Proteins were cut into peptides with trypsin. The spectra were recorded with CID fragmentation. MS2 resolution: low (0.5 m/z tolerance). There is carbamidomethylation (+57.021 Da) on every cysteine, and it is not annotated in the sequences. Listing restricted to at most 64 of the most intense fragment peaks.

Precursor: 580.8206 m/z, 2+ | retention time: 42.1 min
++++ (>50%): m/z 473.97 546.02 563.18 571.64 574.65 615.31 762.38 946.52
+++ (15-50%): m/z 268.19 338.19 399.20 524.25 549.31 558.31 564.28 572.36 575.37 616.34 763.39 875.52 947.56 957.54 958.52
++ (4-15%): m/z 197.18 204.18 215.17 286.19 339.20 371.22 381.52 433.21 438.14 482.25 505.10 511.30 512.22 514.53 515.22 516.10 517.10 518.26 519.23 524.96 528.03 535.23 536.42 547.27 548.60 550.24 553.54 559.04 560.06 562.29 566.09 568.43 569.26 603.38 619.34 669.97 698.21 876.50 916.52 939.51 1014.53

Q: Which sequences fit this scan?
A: {"ITAIM[Oxidation]GPSGIGK": "99%"}

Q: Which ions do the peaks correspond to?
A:
m/z 197.18: b2-H2O+
m/z 204.18: y2+
m/z 215.17: b2+
m/z 268.19: b3-H2O+
m/z 286.19: b3+
m/z 371.22: a4+
m/z 399.20: b4+
m/z 438.14: y9++
m/z 473.97: y10++
m/z 518.26: a5+
m/z 524.25: y11++
m/z 558.31: y6+
m/z 571.64: parent-H2O++
m/z 603.38: b6+
m/z 615.31: y7+
m/z 616.34: y7+ isotope
m/z 762.38: y8+
m/z 763.39: y8+ isotope
m/z 875.52: y9+
m/z 876.50: y9+ isotope
m/z 939.51: b10-H2O+
m/z 946.52: y10+
m/z 947.56: y10+ isotope
m/z 957.54: b10+
m/z 958.52: b10+ isotope
m/z 1014.53: b11+

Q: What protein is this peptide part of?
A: Intermembrane phospholipid transport system ATP-binding protein MlaF (mlaF, P63388), residues 36 to 47.

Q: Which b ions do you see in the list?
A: b2, b3, b4, b6, b10 and b11.

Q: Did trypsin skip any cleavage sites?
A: None were missed.